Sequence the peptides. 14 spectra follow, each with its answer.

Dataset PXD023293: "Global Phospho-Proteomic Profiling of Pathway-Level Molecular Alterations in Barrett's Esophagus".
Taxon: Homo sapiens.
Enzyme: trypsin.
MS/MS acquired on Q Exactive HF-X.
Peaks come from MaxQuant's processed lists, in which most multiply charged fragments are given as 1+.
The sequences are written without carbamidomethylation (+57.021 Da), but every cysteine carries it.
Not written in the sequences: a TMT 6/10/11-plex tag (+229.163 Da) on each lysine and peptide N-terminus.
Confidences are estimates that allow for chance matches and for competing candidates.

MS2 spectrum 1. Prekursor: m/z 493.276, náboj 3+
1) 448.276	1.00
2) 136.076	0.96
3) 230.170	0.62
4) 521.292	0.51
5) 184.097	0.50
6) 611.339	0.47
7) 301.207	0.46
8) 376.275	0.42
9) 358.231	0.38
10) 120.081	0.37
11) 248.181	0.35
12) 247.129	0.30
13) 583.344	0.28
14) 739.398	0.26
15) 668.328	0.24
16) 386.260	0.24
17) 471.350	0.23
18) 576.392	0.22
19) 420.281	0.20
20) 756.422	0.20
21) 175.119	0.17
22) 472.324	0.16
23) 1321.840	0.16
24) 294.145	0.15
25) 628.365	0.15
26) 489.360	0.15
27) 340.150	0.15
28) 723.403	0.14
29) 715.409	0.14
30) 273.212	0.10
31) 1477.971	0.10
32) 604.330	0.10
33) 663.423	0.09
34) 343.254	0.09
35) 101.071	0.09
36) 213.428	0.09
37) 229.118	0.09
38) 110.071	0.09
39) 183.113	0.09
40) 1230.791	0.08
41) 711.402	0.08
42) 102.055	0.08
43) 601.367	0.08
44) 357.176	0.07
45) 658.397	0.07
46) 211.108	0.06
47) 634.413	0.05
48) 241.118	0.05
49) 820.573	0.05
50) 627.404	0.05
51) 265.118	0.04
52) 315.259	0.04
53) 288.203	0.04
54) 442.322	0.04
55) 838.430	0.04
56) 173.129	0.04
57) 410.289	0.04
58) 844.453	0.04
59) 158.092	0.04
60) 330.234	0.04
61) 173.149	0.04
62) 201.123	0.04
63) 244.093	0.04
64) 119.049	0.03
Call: QYM[Oxidation]FSSLK 99%
Interpreted peaks: 136.076 = immonium Y; 230.170 = whole tag; 521.292 = b2; 376.275 = y1; 358.231 = b1; 120.081 = immonium F; 668.328 = b3; 471.350 = y2-18; 576.392 = y3; 489.360 = y2; 604.330 = b3-64; 663.423 = y4; 101.071 = immonium Q; 838.430 = b5-64; 330.234 = a1

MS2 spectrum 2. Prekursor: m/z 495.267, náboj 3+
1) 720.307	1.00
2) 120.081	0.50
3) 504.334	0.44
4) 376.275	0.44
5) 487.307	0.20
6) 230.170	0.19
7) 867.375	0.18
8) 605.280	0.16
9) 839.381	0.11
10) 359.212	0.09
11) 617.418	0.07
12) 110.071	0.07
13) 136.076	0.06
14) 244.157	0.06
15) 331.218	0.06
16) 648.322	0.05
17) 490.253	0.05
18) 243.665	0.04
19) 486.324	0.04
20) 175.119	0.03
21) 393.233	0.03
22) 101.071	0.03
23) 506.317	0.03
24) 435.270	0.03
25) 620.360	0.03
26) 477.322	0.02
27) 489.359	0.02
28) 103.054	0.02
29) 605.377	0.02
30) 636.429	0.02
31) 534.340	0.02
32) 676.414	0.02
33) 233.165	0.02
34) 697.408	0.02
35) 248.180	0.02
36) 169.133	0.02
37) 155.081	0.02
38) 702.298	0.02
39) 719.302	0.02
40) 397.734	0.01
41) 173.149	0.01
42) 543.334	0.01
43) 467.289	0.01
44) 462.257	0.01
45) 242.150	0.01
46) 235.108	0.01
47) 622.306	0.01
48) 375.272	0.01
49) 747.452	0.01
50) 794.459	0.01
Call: EMDDFLQK 99%
Interpreted peaks: 720.307 = b4; 120.081 = immonium F; 504.334 = y2; 376.275 = y1; 487.307 = y2-17; 230.170 = whole tag; 867.375 = b5; 605.280 = b3; 839.381 = a5; 359.212 = b1; 617.418 = y3; 244.157 = y2-17(2+); 331.218 = a1; 490.253 = b2; 486.324 = y2-18; 101.071 = immonium Q; 702.298 = b4-18; 462.257 = a2; 242.150 = int LQ; 747.452 = y4-17

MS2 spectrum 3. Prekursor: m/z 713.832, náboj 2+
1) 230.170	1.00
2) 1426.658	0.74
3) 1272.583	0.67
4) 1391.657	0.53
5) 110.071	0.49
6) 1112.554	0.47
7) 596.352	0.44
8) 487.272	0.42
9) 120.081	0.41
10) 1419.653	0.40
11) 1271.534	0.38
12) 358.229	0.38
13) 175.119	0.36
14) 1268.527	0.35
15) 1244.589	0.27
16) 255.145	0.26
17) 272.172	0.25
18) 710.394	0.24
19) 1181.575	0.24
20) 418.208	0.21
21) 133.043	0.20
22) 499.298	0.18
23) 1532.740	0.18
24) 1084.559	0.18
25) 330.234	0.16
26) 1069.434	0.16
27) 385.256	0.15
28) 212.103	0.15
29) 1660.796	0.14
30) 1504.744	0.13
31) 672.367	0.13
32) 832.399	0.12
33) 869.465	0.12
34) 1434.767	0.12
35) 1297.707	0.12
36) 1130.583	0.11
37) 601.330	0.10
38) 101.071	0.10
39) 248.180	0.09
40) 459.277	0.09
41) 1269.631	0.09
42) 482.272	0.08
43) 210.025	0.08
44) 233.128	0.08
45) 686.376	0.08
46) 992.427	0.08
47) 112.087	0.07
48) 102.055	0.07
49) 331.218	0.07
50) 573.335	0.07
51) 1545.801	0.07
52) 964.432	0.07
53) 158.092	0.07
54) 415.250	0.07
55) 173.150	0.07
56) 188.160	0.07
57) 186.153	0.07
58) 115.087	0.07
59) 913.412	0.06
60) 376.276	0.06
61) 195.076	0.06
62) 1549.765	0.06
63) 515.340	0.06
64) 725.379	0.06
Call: QGWACCPYR 85%; alternatively none of these 15%
Interpreted peaks: 230.170 = whole tag; 1426.658 = precursor; 358.229 = b1; 175.119 = y1; 418.208 = y3-17; 133.043 = immonium C(cam); 330.234 = a1; 1069.434 = y8; 672.367 = b4; 832.399 = b5; 601.330 = b3; 101.071 = immonium Q; 992.427 = b6; 112.087 = immonium R-17; 573.335 = a3; 964.432 = a6; 158.092 = y1-17; 415.250 = b2

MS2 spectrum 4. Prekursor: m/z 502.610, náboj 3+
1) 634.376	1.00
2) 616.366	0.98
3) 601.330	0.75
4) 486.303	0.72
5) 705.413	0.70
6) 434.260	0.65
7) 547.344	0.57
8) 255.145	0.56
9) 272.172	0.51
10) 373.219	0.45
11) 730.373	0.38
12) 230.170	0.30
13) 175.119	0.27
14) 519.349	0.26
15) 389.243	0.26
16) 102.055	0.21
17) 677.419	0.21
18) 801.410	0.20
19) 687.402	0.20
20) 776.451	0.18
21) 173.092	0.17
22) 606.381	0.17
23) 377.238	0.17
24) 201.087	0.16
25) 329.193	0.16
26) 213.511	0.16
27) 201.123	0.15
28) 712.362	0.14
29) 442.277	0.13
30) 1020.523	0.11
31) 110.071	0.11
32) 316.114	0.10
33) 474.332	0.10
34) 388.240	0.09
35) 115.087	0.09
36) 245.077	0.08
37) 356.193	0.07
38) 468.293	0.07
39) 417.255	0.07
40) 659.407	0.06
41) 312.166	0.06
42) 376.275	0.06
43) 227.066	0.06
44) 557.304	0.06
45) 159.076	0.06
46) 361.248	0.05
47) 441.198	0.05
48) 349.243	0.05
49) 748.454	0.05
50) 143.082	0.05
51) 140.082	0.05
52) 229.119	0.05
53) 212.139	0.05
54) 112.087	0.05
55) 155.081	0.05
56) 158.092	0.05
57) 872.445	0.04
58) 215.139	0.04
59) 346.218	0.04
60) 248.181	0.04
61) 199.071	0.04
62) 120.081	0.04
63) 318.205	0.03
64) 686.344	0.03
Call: FGLSAAEDITPR 99%
Interpreted peaks: 634.376 = b4; 616.366 = b4-18; 601.330 = y5; 486.303 = y4; 705.413 = b5; 434.260 = b2; 547.344 = b3; 255.145 = y2-17; 272.172 = y2; 373.219 = y3; 730.373 = y6; 230.170 = whole tag; 175.119 = y1; 519.349 = a3; 102.055 = immonium E; 677.419 = a5; 801.410 = y7; 687.402 = b5-18; 776.451 = b6; 173.092 = int AE-28; 606.381 = a4; 377.238 = b1; 201.087 = int AE; 201.123 = int LS; 712.362 = y6-18; 1020.523 = b8; 316.114 = int AED; 115.087 = int AA-28; 245.077 = int ED; 356.193 = y3-17; 468.293 = y4-18; 227.066 = int ED-18; 159.076 = int SA; 349.243 = a1; 748.454 = a6; 143.082 = int AA; 229.119 = int DI; 112.087 = immonium R-17; 158.092 = y1-17; 872.445 = y8; 215.139 = int IT; 120.081 = immonium F

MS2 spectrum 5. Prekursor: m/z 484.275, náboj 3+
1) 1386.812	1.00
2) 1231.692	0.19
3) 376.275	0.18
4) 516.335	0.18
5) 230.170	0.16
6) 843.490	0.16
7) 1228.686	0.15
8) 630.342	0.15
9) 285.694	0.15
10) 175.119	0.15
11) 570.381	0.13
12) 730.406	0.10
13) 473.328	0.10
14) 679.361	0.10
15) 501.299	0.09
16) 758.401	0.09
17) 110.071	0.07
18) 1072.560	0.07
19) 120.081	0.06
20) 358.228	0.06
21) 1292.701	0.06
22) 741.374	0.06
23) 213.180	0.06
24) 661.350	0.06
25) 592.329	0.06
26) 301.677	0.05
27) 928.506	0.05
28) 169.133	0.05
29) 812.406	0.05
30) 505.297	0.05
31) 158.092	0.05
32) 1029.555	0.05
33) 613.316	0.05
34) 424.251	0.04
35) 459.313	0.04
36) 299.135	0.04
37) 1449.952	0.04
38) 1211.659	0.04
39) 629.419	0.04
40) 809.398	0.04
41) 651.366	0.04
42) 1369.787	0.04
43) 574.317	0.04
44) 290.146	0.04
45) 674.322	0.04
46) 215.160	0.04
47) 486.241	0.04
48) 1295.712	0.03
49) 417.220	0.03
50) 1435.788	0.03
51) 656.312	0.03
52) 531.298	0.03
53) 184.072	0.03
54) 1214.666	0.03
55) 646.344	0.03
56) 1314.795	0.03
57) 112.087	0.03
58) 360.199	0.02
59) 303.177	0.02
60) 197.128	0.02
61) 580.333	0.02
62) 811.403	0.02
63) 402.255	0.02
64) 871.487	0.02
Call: RDEQLGM[Oxidation]K 90%
Interpreted peaks: 376.275 = y1; 516.335 = y3-64; 230.170 = whole tag; 843.490 = a5; 630.342 = b3; 730.406 = a4; 501.299 = b2; 758.401 = b4; 741.374 = b4-17; 928.506 = b6; 613.316 = b3-17; 459.313 = y2-64; 629.419 = y4-64; 112.087 = immonium R-17; 580.333 = y3; 871.487 = b5

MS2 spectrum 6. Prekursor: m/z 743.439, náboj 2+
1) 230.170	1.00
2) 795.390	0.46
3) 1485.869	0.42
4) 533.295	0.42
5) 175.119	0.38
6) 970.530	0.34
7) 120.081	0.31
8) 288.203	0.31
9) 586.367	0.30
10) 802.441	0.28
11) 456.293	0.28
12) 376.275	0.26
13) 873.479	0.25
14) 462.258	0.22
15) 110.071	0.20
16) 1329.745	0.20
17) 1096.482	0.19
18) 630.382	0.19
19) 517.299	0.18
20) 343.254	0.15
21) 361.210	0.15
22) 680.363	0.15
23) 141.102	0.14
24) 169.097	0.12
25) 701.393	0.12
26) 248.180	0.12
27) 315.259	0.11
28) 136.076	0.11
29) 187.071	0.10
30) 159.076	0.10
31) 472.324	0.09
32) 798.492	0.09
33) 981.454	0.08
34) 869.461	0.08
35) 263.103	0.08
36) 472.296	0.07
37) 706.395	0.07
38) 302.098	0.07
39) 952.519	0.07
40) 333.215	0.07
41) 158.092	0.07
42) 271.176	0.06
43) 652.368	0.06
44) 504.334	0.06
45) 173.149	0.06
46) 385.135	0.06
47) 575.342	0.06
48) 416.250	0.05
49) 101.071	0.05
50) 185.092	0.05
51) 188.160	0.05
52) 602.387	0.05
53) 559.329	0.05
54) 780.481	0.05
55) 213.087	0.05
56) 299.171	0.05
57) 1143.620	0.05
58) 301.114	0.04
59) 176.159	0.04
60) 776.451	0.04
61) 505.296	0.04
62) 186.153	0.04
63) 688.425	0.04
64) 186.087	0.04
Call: LESFYIQK 90%
Interpreted peaks: 230.170 = whole tag; 1485.869 = precursor; 120.081 = immonium F; 376.275 = y1; 343.254 = b1; 315.259 = a1; 136.076 = immonium Y; 869.461 = b5; 472.296 = b2; 706.395 = b4; 504.334 = y2; 101.071 = immonium Q; 559.329 = b3; 780.481 = y4; 1143.620 = y7

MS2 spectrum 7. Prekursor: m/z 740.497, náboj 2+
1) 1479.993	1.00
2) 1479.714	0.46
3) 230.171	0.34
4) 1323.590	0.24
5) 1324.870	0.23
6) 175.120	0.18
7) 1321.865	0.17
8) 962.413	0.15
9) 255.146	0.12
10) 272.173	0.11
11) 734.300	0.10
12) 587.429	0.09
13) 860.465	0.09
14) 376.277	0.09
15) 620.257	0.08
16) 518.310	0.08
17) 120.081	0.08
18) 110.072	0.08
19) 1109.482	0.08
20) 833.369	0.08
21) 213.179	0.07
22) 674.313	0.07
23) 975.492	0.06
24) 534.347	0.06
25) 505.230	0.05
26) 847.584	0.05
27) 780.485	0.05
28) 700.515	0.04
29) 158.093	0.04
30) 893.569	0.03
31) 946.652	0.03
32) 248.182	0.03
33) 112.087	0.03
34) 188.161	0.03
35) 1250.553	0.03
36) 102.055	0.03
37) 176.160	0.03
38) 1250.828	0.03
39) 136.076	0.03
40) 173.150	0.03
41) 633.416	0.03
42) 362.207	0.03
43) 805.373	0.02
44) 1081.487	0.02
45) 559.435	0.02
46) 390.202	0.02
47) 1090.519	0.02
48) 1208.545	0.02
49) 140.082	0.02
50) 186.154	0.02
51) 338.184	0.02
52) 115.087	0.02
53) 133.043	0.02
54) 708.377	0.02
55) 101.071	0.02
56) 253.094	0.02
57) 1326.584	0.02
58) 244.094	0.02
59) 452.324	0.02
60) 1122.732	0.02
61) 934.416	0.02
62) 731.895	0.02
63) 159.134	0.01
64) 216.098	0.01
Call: KIFVGTK 90%
Interpreted peaks: 1479.993 = precursor; 230.171 = whole tag; 587.429 = b1; 376.277 = y1; 120.081 = immonium F; 534.347 = y3; 847.584 = b3; 780.485 = y5; 700.515 = b2; 893.569 = y6; 946.652 = b4; 633.416 = y4; 559.435 = a1

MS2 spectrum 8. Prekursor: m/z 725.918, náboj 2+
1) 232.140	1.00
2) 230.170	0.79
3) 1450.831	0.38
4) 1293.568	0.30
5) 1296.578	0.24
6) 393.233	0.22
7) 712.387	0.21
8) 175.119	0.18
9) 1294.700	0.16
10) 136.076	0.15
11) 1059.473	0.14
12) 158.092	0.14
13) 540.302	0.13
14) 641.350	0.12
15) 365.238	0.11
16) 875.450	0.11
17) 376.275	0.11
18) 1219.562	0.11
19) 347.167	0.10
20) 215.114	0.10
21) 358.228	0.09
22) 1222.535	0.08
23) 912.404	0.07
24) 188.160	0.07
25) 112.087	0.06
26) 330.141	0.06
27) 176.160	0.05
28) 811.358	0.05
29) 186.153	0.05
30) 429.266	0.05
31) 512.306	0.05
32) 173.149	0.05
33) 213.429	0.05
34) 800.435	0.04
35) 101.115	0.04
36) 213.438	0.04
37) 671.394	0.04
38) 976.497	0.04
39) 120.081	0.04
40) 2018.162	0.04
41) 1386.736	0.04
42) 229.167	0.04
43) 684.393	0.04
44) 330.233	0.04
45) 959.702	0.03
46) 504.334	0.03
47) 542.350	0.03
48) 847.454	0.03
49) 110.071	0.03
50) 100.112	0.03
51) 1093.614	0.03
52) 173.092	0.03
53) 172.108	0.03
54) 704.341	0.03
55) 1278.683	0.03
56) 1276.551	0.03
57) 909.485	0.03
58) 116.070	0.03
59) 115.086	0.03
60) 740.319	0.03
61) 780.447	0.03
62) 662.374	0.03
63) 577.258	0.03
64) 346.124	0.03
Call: QALEEFQK 90%
Interpreted peaks: 230.170 = whole tag; 1450.831 = precursor; 376.275 = y1; 358.228 = b1; 429.266 = b2; 800.435 = b5; 671.394 = b4; 120.081 = immonium F; 330.233 = a1; 504.334 = y2; 542.350 = b3; 1093.614 = y7; 909.485 = y5; 780.447 = y4

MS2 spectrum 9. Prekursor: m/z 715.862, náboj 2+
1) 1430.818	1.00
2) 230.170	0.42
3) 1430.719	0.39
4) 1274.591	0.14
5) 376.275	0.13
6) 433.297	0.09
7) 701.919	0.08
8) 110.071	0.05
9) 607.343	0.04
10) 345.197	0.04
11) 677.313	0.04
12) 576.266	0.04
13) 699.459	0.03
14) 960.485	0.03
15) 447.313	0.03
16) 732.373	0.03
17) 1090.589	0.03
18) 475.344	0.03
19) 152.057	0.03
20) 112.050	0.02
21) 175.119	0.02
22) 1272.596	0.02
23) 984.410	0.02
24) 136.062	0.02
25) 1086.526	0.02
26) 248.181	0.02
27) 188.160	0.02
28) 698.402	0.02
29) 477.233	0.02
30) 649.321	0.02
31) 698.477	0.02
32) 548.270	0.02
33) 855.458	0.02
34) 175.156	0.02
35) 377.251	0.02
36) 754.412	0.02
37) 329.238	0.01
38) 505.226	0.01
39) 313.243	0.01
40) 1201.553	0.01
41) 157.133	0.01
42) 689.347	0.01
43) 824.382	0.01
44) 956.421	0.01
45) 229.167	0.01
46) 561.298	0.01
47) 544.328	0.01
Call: DCATFCAK 90%
Interpreted peaks: 230.170 = whole tag; 1430.719 = precursor; 376.275 = y1; 607.343 = y3; 345.197 = b1; 677.313 = b4; 576.266 = b3; 447.313 = y2; 984.410 = b6; 1086.526 = y7; 477.233 = a2; 649.321 = a4; 548.270 = a3; 855.458 = y5; 754.412 = y4; 505.226 = b2; 824.382 = b5; 956.421 = a6

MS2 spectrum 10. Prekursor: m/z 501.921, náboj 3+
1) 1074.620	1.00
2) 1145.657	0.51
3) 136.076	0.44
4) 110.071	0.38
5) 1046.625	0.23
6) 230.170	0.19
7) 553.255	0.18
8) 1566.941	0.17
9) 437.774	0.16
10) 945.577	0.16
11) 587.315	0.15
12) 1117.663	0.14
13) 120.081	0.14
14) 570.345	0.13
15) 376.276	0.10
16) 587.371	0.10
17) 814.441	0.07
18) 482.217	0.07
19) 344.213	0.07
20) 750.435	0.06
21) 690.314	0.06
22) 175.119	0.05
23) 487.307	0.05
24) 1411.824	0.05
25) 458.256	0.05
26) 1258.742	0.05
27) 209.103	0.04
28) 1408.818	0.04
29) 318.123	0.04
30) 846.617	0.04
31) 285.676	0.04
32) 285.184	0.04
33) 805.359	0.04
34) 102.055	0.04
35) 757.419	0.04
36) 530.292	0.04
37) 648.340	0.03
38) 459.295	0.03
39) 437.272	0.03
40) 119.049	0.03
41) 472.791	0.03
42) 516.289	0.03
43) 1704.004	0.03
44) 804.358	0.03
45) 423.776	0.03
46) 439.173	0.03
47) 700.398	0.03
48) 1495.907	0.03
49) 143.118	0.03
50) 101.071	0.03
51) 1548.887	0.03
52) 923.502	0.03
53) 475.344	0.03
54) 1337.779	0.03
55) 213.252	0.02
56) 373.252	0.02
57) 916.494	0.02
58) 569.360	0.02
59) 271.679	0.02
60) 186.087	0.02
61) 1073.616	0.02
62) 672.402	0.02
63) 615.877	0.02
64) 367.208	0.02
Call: NWGLGGHAFCR 99%
Interpreted peaks: 110.071 = immonium H; 230.170 = whole tag; 553.255 = y4; 587.315 = b3; 120.081 = immonium F; 814.441 = b6; 482.217 = y3; 344.213 = b1; 690.314 = y5; 175.119 = y1; 318.123 = y2-17; 757.419 = b5; 530.292 = b2; 804.358 = y7; 700.398 = b4; 672.402 = a4

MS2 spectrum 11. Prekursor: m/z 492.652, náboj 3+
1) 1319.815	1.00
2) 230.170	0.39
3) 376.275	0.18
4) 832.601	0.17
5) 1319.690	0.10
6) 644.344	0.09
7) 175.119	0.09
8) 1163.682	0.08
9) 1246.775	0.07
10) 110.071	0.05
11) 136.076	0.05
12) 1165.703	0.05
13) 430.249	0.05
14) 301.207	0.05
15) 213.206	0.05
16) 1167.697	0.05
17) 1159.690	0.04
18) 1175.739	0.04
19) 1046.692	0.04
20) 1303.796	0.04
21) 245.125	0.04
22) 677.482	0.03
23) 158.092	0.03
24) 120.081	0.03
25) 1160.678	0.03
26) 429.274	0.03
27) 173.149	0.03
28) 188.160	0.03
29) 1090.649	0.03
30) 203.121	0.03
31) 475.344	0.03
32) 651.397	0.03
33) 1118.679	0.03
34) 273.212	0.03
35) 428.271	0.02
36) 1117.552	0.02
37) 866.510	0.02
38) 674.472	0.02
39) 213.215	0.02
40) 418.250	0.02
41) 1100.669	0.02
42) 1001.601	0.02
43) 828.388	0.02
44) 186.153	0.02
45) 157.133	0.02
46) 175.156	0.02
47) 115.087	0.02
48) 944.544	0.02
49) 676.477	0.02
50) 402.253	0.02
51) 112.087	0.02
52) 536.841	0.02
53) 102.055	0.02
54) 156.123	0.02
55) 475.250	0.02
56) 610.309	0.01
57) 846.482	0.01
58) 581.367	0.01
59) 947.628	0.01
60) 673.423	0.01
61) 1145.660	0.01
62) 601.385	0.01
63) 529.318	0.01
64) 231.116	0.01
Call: AEVDKVK 99%
Interpreted peaks: 230.170 = whole tag; 376.275 = y1; 832.601 = y3; 644.344 = b4; 430.249 = b2; 301.207 = b1; 1175.739 = y6; 1046.692 = y5; 475.344 = y2; 273.212 = a1; 1100.669 = b6; 1001.601 = b5; 402.253 = a2; 102.055 = immonium E; 947.628 = y4; 529.318 = b3

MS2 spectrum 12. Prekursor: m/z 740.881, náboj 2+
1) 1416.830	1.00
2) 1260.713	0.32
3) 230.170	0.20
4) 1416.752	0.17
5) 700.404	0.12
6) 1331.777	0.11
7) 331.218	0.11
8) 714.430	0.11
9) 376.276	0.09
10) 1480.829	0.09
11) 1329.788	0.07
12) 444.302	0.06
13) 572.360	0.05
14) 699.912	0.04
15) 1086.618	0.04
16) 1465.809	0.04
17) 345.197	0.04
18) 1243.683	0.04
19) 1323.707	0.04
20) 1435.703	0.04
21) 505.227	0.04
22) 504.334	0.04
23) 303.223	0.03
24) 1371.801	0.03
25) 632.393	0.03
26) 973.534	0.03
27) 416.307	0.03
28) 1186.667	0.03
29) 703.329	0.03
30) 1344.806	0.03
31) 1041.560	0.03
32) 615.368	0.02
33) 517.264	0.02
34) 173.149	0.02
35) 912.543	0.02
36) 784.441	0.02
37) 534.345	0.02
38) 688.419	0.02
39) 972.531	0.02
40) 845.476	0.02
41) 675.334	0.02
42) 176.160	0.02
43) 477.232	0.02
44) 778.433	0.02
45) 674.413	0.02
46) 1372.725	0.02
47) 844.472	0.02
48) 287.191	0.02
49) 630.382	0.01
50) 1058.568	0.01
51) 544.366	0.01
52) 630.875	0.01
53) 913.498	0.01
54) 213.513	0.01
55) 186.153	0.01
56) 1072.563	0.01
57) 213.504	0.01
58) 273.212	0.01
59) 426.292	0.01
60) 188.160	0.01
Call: DCPTPM[Oxidation]GTK 90%
Interpreted peaks: 230.170 = whole tag; 714.430 = y5-64; 376.276 = y1; 345.197 = b1; 505.227 = b2; 703.329 = b4; 534.345 = y3; 675.334 = a4; 477.232 = a2; 778.433 = y5; 1072.563 = y8-64

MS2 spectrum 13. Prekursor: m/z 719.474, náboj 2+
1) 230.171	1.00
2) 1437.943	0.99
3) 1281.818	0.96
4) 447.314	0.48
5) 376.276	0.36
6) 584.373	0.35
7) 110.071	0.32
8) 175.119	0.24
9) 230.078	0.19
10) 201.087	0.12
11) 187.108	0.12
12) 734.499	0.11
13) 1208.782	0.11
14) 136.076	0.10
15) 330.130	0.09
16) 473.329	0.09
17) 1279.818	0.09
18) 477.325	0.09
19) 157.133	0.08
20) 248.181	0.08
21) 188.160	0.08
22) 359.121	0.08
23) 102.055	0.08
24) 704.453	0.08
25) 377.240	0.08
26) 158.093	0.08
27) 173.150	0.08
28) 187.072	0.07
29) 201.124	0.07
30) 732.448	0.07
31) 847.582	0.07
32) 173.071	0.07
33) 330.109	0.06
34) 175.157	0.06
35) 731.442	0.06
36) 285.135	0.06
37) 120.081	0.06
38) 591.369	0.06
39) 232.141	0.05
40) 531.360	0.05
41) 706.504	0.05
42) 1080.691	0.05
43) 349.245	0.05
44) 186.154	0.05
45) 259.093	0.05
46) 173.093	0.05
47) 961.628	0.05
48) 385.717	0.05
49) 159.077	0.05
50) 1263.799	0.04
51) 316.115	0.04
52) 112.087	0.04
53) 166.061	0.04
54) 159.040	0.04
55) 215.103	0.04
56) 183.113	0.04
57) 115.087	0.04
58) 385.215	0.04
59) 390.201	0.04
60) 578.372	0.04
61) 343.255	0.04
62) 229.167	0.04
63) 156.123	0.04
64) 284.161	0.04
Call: FKAVSAK 85%; alternatively none of these 15%
Interpreted peaks: 230.171 = whole tag; 1437.943 = precursor; 447.314 = y2; 376.276 = y1; 734.499 = b2; 704.453 = y5; 377.240 = b1; 120.081 = immonium F; 531.360 = y6(2+); 706.504 = a2; 349.245 = a1

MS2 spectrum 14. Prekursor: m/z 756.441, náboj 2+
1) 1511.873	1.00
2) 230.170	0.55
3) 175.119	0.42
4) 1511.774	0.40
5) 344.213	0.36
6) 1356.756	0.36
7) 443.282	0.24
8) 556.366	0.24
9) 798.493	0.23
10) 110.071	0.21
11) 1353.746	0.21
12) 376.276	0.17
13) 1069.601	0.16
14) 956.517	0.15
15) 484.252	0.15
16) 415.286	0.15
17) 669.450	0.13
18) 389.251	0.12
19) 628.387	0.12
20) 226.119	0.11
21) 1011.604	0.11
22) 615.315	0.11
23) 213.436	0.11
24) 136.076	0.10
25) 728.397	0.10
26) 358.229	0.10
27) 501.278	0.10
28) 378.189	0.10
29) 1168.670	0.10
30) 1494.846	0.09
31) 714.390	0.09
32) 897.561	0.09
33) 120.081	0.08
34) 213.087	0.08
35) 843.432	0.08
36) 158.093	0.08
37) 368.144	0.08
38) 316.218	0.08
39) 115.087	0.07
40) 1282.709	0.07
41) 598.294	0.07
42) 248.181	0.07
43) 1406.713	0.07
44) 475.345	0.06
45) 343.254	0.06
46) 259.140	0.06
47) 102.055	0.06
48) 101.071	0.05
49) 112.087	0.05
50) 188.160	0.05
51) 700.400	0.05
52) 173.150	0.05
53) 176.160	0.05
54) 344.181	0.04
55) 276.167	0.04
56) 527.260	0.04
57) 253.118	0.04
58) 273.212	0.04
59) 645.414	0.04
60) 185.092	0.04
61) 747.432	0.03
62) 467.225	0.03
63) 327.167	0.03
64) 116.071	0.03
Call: NVLIEVNPQTR 99%
Interpreted peaks: 1511.873 = precursor; 230.170 = whole tag; 175.119 = y1; 344.213 = b1; 443.282 = b2; 556.366 = b3; 798.493 = b5; 1069.601 = y9; 956.517 = y8; 484.252 = y4-17; 415.286 = a2; 669.450 = b4; 1011.604 = b7; 615.315 = y5; 501.278 = y4; 1168.670 = y10; 714.390 = y6; 897.561 = b6; 843.432 = y7; 158.093 = y1-17; 316.218 = a1; 598.294 = y5-17; 259.140 = y2-17; 102.055 = immonium E; 101.071 = immonium Q; 112.087 = immonium R-17; 276.167 = y2; 747.432 = precursor-18(2+); 327.167 = int PQT